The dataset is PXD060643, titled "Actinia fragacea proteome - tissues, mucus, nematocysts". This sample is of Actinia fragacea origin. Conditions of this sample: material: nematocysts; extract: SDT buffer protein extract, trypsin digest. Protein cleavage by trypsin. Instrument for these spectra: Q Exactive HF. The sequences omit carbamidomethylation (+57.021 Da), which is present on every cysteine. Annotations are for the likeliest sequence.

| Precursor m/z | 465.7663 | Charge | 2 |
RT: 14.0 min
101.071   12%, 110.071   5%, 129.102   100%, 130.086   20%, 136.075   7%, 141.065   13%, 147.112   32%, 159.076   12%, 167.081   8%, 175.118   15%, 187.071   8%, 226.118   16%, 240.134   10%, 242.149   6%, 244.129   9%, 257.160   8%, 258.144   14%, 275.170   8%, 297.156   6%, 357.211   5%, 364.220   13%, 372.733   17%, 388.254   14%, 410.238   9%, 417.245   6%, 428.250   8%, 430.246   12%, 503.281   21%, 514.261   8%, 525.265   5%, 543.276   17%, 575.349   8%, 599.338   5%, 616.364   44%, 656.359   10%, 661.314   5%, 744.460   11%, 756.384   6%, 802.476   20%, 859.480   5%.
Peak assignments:
- y1 +K, 147.112
- y2 +Q, 275.170
- y3 +L, 388.254
- y4 +D, 503.281
- y5 +L, 616.364
- y6 +K, 744.460
- y6++, 372.733
- y7 +D, 859.480
- y7++, 430.246
- b2 +AD, 187.071
- b4 +KL, 428.250
- b5 +D, 543.276
- b6 +L, 656.359
- y1-H2O, 129.102
- y1-NH3, 130.086
- y2-H2O, 257.160
- y2-NH3, 258.144
- y5-NH3, 599.338
- y6-NH3++, 364.220
- b3-H2O, 297.156
- b4-H2O, 410.238
- b5-H2O, 525.265
- a2, 159.076
- LQ internal, 242.149
- DK internal, 244.129
- DKL internal, 357.211
- immonium Q, 101.071
Matches: {"ADKLDLQK": "99%"}
Molecular formula: C40H71N11O14
Calculated mass: 929.5182 Da
Bonds covered: 7 of 7
Protein match: Major antigen-like (LOC116302485, A0A6P8ILG1)
Residues: 155-162
Precursor neutral mass: 929.518 Da